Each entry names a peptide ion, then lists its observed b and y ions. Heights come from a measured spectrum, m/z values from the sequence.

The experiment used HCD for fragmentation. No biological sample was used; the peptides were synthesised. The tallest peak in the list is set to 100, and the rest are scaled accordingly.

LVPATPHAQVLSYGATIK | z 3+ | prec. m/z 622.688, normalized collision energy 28
147.113 | 3 "y1+"
213.160 | 20 "b2+"
260.197 | 1 "y2+"
361.245 | 1 "y3+"
426.745 | 1 "y8++"
458.256 | 5 "b9++"
489.303 | 5 "y5+"
644.356 | 11 "y12++"
652.366 | 7 "y6+"
692.883 | 22 "y13++"
739.398 | 18 "y7+"
743.407 | 16 "y14++"
778.925 | 9 "y15++"
827.452 | 100 "y16++"
852.483 | 17 "y8+"
915.505 | 1 "b9+"
951.551 | 9 "y9+"
1079.609 | 4 "y10+"
1150.647 | 4 "y11+"
1384.758 | 3 "y13+"

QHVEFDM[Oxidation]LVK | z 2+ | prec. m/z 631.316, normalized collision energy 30
147.113 | 54 "y1+"
246.181 | 38 "y2+"
266.125 | 42 "b2+"
359.265 | 10 "y3+"
365.193 | 19 "b3+"
449.223 | 4 "y7++"
452.187 | 4 "b7++"
506.301 | 23 "y4+"
567.287 | 29 "y9++"
621.328 | 19 "y5+"
768.396 | 35 "y6+"
897.439 | 81 "y7+"
903.367 | 15 "b7+"
996.507 | 100 "y8+"
1016.451 | 4 "b8+"

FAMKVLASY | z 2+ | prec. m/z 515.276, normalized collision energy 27
182.081 | 100 "y1+"
219.113 | 50 "b2+"
269.113 | 91 "y2+"
340.150 | 10 "y3+"
350.153 | 4 "b3+"
381.223 | 3 "b7++"
406.223 | 2 "y7++"
424.739 | 8 "b8++"
453.234 | 3 "y4+"
478.248 | 6 "b4+"
552.303 | 4 "y5+"
577.317 | 13 "b5+"
680.398 | 19 "y6+"
690.401 | 31 "b6+"
761.438 | 68 "b7+"
811.438 | 89 "y7+"
848.470 | 57 "b8+"
882.475 | 30 "y8+"

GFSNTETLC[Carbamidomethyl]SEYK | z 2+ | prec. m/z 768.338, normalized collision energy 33
147.113 | 23 "y1+"
205.097 | 64 "b2+"
292.129 | 21 "b3+"
310.176 | 59 "y2+"
406.172 | 3 "b4+"
439.219 | 13 "y3+"
507.220 | 8 "b5+"
526.251 | 53 "y4+"
636.262 | 2 "b6+"
666.293 | 2 "y11++"
686.281 | 87 "y5+"
737.310 | 2 "b7+"
799.365 | 52 "y6+"
850.394 | 1 "b8+"
900.413 | 100 "y7+"
1029.456 | 66 "y8+"
1130.503 | 48 "y9+"
1244.546 | 16 "y10+"
1331.578 | 26 "y11+"